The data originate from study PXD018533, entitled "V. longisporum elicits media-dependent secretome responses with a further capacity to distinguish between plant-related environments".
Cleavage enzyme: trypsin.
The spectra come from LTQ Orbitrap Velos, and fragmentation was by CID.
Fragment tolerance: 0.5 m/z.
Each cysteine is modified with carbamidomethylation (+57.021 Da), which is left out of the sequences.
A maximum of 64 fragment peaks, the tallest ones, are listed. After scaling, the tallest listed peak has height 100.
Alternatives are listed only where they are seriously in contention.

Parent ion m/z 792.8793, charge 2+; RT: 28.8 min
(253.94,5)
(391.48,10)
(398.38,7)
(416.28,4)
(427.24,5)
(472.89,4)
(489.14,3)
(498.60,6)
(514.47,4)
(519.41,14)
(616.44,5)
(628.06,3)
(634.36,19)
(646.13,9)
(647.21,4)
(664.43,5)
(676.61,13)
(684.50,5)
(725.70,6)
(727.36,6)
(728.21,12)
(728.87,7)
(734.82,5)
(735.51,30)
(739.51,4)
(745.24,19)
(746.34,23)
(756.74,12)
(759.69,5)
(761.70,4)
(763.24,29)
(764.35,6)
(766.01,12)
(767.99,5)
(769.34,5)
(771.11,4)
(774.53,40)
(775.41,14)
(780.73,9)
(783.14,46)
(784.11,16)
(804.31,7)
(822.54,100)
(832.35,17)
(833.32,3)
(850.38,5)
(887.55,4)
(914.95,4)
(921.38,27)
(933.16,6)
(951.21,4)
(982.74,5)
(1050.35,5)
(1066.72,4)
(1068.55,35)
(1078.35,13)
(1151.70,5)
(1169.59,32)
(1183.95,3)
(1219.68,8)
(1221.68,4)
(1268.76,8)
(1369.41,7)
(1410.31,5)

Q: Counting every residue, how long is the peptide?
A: Residue count: 14.

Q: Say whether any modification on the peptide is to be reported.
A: Nope.

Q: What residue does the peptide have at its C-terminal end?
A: R, arginine.

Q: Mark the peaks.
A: 391.48 = y3 +TDR, 519.41 = y4 +Q, 634.36 = y5 +D, 735.51 = y6 +T, 822.54 = y7 +S, 921.38 = y8 +V, 1068.55 = y9 +F, 1169.59 = y10 +T, 1268.76 = y11 +V, 416.28 = b4, 664.43 = b6 +TF, 850.38 = b8 +VS, 1066.72 = b10 +TD, 616.44 = y5-H2O, 804.31 = y7-H2O, 1151.70 = y10-H2O, 676.61 = y12-H2O++, 398.38 = b4-H2O, 746.34 = b7-NH3, 832.35 = b8-H2O, 833.32 = b8-H2O iso1

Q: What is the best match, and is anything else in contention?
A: TNTVTFVSTDQTDR (0.99)

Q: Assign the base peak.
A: That peak, m/z 822.54, is y7: the last 7 residues (STDQTDR), charge 1+.

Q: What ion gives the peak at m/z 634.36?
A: The peak at m/z 634.36 belongs to y5, i.e. the last 5 residues (DQTDR), charge 1+.

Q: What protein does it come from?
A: DNase1 protein (HYQ45_010410, A0A8I2ZIY0), residues 19 to 32; number of other genes with the same peptide: 1.

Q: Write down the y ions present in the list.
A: y3, y4, y5, y6, y7, y8, y9, y10 and y11.